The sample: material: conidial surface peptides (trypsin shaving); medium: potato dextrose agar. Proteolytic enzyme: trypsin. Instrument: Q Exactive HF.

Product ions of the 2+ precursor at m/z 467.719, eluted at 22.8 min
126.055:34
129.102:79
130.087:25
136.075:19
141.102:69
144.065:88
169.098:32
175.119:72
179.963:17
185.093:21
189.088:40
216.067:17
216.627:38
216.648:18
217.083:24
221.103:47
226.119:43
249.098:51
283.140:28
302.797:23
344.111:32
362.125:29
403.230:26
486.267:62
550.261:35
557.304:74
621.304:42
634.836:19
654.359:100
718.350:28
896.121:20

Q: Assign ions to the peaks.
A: 175.119 -> y1+ +R, 403.230 -> y3+ +ID, 550.261 -> y4+ +M[Oxidation], 621.304 -> y5+ +A, 718.350 -> y6+ +P, 217.083 -> b2+ +DT, 486.267 -> y4-CH4SO+, 557.304 -> y5-CH4SO+, 654.359 -> y6-CH4SO+, 189.088 -> a2+

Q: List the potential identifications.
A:
* DTPAM[Oxidation]IDR | confident

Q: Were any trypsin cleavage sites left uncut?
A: None present.